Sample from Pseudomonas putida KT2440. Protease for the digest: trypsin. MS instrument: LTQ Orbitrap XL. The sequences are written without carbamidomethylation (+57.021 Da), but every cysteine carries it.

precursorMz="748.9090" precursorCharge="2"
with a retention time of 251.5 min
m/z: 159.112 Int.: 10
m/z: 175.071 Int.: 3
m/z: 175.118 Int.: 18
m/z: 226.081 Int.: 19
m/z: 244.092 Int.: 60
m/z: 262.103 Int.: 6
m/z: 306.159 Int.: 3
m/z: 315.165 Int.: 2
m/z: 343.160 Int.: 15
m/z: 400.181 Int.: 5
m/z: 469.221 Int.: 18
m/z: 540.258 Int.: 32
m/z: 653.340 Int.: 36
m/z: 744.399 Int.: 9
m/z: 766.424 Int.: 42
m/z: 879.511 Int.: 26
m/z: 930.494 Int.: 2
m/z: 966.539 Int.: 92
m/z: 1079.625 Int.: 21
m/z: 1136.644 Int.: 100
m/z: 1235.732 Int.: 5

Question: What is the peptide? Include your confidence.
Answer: SSSVGLSLLLAYMR (0.98)

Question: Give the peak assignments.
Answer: 175.118 (y1); 306.159 (y2); 469.221 (y3); 540.258 (y4); 653.340 (y5); 766.424 (y6); 879.511 (y7); 966.539 (y8); 1079.625 (y9); 1136.644 (y10); 175.071 (b2); 262.103 (b3); 244.092 (b3-18); 343.160 (b4-18); 400.181 (b5-18)